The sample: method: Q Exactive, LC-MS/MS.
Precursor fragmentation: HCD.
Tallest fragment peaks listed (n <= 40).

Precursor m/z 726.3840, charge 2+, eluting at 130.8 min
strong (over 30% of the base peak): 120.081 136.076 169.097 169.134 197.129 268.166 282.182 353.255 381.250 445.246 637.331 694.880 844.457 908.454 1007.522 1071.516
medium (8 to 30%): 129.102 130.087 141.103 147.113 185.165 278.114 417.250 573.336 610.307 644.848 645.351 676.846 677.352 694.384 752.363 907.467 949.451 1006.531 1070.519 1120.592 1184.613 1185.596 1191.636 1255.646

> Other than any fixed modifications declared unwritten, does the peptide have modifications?
Yes. Mods: oxidation on M11.

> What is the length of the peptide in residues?
A total of 13 residues.

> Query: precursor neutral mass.
It is 1450.753 Da, since (m/z − 1.00728) × 2 gives that value.

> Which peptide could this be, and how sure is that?
VPAIYGVDTRM(+15.99)LT (confidence 99%)

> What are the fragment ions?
{"b3": 268.166, "y9": 1071.516, "internal PA": 169.097, "y8": 908.454, "internal PAI": 282.182, "b2": 197.129, "y9-CH4SO": 1007.522, "a4": 353.255, "b4": 381.250, "a2": 169.134, "y8-CH4SO": 844.457, "y5": 637.331, "imm. Y": 136.076, "internal PAIY": 445.246, "y11": 1255.646, "y5-CH4SO": 573.336, "y12++ iso1": 677.352, "y12++": 676.846, "y10": 1184.613, "y6": 752.363, "y11-CH4SO": 1191.636, "internal PA-CO": 141.103, "y12-CH4SO++ iso1": 645.351, "y12-CH4SO++": 644.848, "p-CH4SO++": 694.384, "b11++": 610.307}